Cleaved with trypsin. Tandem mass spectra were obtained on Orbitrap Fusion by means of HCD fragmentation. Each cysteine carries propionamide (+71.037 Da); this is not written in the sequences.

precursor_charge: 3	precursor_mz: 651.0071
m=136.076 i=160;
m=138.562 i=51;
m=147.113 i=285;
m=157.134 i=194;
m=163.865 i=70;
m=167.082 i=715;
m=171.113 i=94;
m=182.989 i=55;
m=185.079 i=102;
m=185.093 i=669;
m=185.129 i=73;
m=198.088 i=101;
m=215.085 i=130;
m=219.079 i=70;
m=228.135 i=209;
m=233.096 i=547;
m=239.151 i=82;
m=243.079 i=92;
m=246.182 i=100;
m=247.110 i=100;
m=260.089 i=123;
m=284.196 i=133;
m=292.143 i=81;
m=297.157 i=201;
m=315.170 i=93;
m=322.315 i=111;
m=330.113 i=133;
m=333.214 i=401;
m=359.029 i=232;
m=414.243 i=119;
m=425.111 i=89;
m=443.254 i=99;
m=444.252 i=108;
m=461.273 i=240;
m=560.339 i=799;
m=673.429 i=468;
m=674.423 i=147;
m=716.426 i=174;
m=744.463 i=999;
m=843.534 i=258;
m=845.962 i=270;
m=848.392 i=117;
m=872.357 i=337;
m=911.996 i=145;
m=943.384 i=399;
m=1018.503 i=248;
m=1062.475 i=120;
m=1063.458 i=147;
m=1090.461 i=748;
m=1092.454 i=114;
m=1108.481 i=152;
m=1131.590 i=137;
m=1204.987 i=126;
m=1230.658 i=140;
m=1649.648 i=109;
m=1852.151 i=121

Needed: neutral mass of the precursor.
The m/z less the proton mass (1.00728), all multiplied by 3, is 1949.999 Da.

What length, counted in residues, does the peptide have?
It contains 18 residues.

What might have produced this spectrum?
EMSGDVRDAFVAIVQSVK
Assignment confidence: 99%

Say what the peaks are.
  147.113 y1
  157.134 internal AI-CO
  171.113 internal VA
  185.129 internal AI
  219.079 internal MS
  228.135 internal VQ
  233.096 a2
  243.079 b2-H2O
  246.182 y2
  260.089 internal SGD
  284.196 internal VAI
  330.113 b3-H2O
  333.214 y3
  444.252 y4-NH3
  461.273 y4
  560.339 y5
  673.429 y6
  716.426 y13^2+
  744.463 y7
  843.534 y8
  845.962 y16^2+
  872.357 b8-H2O
  943.384 b9-H2O
  1090.461 b10-H2O
  1108.481 b10

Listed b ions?
b10.